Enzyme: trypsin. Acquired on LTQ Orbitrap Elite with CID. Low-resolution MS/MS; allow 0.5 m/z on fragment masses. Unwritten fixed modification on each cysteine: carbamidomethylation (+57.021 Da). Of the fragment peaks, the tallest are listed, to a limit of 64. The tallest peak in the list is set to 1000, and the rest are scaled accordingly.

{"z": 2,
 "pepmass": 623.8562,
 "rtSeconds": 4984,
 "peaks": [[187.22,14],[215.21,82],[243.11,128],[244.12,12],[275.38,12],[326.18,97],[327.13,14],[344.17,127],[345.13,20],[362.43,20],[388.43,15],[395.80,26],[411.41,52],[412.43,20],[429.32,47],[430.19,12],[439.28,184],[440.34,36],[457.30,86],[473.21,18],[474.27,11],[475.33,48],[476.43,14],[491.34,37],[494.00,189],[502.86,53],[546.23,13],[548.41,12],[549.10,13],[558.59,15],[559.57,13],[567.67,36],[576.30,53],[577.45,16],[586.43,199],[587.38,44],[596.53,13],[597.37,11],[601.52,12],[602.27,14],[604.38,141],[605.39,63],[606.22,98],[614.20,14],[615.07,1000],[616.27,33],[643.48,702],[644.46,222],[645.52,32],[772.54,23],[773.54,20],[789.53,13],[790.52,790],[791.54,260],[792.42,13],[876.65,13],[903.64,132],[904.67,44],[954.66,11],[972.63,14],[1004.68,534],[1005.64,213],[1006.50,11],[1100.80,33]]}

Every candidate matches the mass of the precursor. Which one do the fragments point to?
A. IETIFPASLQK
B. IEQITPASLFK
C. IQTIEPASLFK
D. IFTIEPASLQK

IETIFPASLQK, option A. Matching the b and y ions to the spectrum gives 18 for A, 7 for B, 8 for C and 12 for D.

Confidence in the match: very strong, 99%
Annotation:
215.21 → a2
243.11 → b2
326.18 → b3-18
344.17 → b3
395.80 → y7^2
429.32 → a4
439.28 → b4-18
440.34 → b4-18 M+1
457.30 → b4
475.33 → y4
476.43 → y4 M+1
494.00 → y9-18^2
502.86 → y9^2
567.67 → y10^2
576.30 → a5
586.43 → b5-18
587.38 → b5-18 M+1
604.38 → b5
605.39 → b5 M+1
615.07 → p-18^2
643.48 → y6
644.46 → y6 M+1
790.52 → y7
791.54 → y7 M+1
903.64 → y8
904.67 → y8 M+1
1004.68 → y9
1005.64 → y9 M+1
1100.80 → b10